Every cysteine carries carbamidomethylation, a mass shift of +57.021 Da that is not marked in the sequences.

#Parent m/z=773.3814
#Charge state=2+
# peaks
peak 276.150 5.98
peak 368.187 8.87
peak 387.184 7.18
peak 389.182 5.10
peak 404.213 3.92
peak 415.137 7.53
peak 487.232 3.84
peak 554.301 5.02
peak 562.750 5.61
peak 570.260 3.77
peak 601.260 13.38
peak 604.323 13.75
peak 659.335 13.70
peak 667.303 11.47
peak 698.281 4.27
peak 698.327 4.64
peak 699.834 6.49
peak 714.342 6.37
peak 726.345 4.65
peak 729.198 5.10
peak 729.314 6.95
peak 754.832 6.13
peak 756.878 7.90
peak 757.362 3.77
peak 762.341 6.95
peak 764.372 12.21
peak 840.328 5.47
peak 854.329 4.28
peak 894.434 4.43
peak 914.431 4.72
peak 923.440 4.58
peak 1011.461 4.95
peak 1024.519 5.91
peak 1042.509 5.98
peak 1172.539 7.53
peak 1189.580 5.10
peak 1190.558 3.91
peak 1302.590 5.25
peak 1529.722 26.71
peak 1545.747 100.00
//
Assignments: y2+ (276.15), y3+ (404.21), y5+ (604.32), y10+ (1189.58), y11++ (659.34), b5+ (601.26), y3-NH3+ (387.18), y9-H2O+ (1042.51), y10-NH3+ (1172.54), b6-NH3+ (698.28), b9-H2O+ (1011.46), parent-H2O++ (764.37), parent+ (1545.75), int. MKE (389.18)
Possible identities:
* PMKEDNNLSLQEK (confidence 99%)
Modified residues: none
Error: -1.4 ppm
Backbone bonds with an ion: 6 of 12
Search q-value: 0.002
Source protein: Ras GTPase-activating-like protein IQGAP1 (Iqgap1, Q9JKF1)
Species: Mus musculus
Precursor neutral mass: 1544.748 Da

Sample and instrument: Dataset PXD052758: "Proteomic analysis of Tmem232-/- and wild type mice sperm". The sample was prepared from Mus musculus. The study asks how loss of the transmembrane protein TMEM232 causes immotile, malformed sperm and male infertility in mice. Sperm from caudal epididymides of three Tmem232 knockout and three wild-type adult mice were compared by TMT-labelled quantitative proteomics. Experimental condition: material: sperm from caudal epididymis; time: 8 weeks old; multiplexed genotypes: Tmem232 knockout and wild type. Protease for the digest: trypsin. Source instrument: timsTOF Pro. These are deconvoluted peaks, so an ion of higher charge, the precursor included, can appear at its 1+ m/z.